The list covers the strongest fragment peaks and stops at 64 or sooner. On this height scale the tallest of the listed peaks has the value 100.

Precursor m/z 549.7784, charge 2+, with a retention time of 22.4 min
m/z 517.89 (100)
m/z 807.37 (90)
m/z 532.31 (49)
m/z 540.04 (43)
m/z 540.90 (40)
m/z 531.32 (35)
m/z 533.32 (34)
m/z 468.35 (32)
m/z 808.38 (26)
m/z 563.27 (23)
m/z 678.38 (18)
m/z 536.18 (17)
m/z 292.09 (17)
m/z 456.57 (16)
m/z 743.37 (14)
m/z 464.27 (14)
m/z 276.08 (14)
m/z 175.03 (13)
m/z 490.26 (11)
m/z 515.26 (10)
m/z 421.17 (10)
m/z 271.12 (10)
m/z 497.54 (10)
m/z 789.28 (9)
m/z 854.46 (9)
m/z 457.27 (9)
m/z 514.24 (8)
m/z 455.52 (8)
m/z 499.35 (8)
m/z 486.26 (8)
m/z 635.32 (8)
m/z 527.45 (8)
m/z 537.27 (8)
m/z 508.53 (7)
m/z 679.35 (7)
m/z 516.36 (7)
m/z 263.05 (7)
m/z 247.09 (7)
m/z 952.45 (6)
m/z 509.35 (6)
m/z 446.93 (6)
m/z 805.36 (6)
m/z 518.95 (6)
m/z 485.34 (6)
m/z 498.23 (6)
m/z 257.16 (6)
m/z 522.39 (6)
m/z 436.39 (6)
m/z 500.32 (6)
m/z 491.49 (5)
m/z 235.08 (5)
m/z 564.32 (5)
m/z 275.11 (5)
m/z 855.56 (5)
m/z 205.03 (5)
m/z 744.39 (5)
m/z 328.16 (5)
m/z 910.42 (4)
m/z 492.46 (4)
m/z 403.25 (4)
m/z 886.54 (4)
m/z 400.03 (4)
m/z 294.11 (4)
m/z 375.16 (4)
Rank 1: YKEDVGIM(+15.99)K (prob. 99%)
Mods: oxidation on M8
Calculated monoisotopic mass: 1097.5427 Da
Mass error: -0.4 ppm
Cleavages seen: 7 of 8
Precursor neutral mass: 1097.542 Da
Ion assignments:
mz,ion
275.11,b2-NH3
276.08,y2-H2O
292.09,b2
294.11,y2
421.17,b3
464.27,y4
468.35,y8^2
536.18,b4
537.27,b4 13C
563.27,y5
564.32,y5 13C
635.32,b5
678.38,y6
679.35,y6 13C
789.28,y7-H2O
805.36,b7
807.37,y7
808.38,y7 13C
952.45,b8

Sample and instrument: Enzymatic digestion was performed using trypsin. Spectra were recorded on LTQ Orbitrap Velos using CID fragmentation. MS2 resolution: low (0.5 m/z tolerance).